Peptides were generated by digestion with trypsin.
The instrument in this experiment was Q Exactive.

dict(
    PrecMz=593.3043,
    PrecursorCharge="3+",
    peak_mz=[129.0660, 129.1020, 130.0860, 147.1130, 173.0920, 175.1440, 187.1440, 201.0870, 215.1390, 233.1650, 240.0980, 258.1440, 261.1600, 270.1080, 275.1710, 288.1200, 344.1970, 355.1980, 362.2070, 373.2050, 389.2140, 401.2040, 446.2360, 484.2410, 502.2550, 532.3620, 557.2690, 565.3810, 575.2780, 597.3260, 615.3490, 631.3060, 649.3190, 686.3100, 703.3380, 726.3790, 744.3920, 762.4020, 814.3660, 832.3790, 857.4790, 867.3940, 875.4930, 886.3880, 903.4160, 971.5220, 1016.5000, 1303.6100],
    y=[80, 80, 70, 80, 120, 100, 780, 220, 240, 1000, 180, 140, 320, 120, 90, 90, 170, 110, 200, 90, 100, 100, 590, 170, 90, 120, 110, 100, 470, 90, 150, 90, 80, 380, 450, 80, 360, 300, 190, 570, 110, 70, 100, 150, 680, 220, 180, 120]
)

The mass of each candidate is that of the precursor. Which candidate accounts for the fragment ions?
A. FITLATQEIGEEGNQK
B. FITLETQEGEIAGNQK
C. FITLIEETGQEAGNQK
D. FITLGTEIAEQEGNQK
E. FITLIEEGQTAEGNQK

The answer is D. Looking at matched b and y ions, we get 8 for A, 7 for B, 7 for C, 14 for D and 8 for E.

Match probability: 99%
Peak annotations: 129.1020 = y1-H2O | 130.0860 = y1-NH3 | 147.1130 = y1 | 173.0920 = int(AE-CO) | 187.1440 = int(IT-CO) | 201.0870 = int(AE) | 215.1390 = int(IT) | 233.1650 = a2 | 258.1440 = y2-NH3 | 261.1600 = b2 | 270.1080 = int(GTE-H2O) | 275.1710 = y2 | 288.1200 = int(GTE) | 344.1970 = b3-H2O | 362.2070 = b3 | 373.2050 = int(TLGT) | 389.2140 = y3 | 401.2040 = int(LGTE) | 446.2360 = y4 | 557.2690 = y5-H2O | 575.2780 = y5 | 615.3490 = b6-H2O | 686.3100 = y6-NH3 | 703.3380 = y6 | 744.3920 = b7-H2O | 762.4020 = b7 | 814.3660 = y7-H2O | 832.3790 = y7 | 857.4790 = b8-H2O | 875.4930 = b8 | 886.3880 = y8-NH3 | 903.4160 = y8 | 1016.5000 = y9 | 1303.6100 = y12